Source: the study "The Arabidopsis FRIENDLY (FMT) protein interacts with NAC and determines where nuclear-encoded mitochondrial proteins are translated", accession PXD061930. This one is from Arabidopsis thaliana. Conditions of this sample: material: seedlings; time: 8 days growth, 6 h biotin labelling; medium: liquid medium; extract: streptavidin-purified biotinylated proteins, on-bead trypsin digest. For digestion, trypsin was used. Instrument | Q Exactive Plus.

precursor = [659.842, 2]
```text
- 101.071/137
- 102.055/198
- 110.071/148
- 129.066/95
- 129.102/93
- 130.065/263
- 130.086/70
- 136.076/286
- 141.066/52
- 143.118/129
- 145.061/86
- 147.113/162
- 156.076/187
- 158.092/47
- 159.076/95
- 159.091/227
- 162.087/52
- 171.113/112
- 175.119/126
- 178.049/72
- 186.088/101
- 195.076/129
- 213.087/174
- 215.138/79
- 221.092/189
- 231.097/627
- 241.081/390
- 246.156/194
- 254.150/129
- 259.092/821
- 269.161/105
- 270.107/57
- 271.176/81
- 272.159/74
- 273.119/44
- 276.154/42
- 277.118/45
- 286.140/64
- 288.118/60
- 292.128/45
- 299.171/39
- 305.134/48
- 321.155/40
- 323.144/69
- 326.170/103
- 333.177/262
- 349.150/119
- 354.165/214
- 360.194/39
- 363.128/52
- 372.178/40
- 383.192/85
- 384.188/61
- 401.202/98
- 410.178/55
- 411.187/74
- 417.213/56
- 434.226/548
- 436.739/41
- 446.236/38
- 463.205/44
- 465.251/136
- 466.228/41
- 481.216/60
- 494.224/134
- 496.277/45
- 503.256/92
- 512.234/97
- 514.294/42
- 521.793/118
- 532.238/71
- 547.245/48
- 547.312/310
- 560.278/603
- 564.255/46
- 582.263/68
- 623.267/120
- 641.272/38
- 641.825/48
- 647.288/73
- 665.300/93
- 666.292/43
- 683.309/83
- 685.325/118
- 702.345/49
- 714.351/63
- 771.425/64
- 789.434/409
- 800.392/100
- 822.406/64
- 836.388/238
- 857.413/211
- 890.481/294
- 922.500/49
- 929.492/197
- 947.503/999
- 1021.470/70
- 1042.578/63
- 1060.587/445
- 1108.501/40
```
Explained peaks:
a1	102.055
y1-H2O	129.102
y1-NH3	130.086
GT-H2O internal	141.066
LG-CO internal	143.118
y1	147.113
GT internal	159.076
LG internal	171.113
LT internal	215.138
a2	231.097
b2-H2O	241.081
LGT-H2O internal	254.150
b2	259.092
GTE-H2O internal	270.107
LGT internal	272.159
y2	276.154
GTE internal	288.118
y3	333.177
b3-H2O	354.165
b3	372.178
ELGT internal	401.202
b4-H2O	411.187
y4	434.226
y8-H2O 2+	436.739
y9-H2O 2+	465.251
b5-H2O	512.234
y10-H2O 2+	521.793
y5	547.312
b6-H2O	641.272
y7-H2O	771.425
y7	789.434
y8	890.481
y9-H2O	929.492
y9	947.503
y10-H2O	1042.578
y10	1060.587
Peptide call: EELGTELLTGEK (confidence 0.99)
Modifications: none | Molecular formula: C56H95N13O23 | Intensity explained: 54% | Bonds covered: 9 of 11 | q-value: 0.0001